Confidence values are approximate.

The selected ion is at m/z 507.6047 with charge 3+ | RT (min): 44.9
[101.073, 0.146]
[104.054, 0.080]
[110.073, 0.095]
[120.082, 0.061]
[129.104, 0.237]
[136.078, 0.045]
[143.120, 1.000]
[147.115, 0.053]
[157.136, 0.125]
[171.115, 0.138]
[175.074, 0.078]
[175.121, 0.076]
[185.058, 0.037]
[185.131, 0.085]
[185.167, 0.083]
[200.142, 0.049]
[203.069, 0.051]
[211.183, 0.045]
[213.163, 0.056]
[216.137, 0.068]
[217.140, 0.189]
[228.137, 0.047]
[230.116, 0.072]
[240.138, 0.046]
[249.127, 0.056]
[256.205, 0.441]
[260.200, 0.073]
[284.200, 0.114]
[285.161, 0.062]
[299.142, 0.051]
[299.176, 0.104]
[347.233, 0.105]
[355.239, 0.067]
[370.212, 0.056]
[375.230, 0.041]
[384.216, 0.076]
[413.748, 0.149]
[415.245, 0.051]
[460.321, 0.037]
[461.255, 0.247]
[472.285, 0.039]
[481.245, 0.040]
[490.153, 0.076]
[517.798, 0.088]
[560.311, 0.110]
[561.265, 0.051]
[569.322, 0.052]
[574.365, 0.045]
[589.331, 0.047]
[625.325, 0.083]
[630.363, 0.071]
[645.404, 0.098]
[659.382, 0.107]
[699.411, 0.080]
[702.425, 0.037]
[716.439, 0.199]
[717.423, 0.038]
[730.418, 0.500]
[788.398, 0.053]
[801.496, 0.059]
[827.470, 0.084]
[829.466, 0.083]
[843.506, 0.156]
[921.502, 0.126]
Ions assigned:
ion	m/z
immonium H	110.07
a2	175.07
y1	175.12
b2-18	185.06
b2	203.07
y7^2+	384.22
y9^2+	461.26
y10^2+	517.80
y6	630.36
y9	921.50
Leading candidate: DSGNILPGHGGILDR
Estimated confidence: 90%
PTMs: none | Precursor error: +11.8 ppm | Intensity explained: 13% | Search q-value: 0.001 | Measured neutral mass: 1519.792 Da
Likely also present: GLQAANISKL (2+), giving b2 171.12, y2 260.20, b3 299.18, y3 347.23, b4 370.21, y4 460.32, y5 574.37, y6 645.40, y7 716.44

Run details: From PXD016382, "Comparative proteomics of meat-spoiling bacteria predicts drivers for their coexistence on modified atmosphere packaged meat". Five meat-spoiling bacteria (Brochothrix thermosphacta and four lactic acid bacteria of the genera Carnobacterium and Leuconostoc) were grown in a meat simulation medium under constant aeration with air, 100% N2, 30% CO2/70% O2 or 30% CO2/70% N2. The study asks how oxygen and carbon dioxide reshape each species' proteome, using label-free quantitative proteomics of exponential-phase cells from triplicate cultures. Proteolysis was carried out with trypsin. MS2 spectra: HCD, acquired on Q Exactive HF-X.